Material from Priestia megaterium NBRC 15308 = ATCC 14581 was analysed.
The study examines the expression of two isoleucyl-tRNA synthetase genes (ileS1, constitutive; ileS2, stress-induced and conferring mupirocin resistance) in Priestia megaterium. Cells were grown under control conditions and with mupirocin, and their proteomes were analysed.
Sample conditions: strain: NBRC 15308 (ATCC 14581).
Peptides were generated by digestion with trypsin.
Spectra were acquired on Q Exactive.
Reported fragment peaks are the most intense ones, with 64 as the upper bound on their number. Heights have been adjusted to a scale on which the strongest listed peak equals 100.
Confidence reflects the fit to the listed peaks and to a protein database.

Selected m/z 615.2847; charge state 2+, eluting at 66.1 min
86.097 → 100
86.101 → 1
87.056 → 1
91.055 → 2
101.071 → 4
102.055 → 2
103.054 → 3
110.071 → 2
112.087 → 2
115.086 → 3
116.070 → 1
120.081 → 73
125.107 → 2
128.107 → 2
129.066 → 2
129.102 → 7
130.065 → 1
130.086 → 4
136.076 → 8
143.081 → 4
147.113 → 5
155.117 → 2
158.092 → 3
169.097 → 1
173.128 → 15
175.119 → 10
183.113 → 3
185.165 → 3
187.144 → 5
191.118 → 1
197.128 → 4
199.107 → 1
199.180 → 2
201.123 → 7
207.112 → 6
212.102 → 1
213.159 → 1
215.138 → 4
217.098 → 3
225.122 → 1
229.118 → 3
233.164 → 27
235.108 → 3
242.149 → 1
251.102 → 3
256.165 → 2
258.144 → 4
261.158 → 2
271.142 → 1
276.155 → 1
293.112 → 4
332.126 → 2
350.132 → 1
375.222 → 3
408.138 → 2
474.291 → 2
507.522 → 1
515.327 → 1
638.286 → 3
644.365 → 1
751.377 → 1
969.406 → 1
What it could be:
1. FICDIYNADR | 90%
PTMs: none | Formula: C54H80N14O17S | Calculated mass: 1228.5547 Da | Explained intensity: 66% | Cleavages seen: 4 of 9 | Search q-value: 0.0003 | Source protein: Glutamine synthetase (glnA, A0A0B6AMQ4) | Protein positions: 92-101 | Taxon: Priestia megaterium | Stretches of unproven order: F1-I2, C3-D4, Y6-D9
Ions assigned:
- L/I immonium, 86.097
- N immonium, 87.056
- R-NH3 immonium, 112.087
- F immonium, 120.081
- Y immonium, 136.076
- y1-NH3+, 158.092
- y1+, 175.119
- int DI-CO, 201.123
- int IC, 217.098
- int DI, 229.118
- a2+, 233.164
- b2+, 261.158
- int ICD, 332.126
- y5+, 638.286
- y6+, 751.377
- y8+, 969.406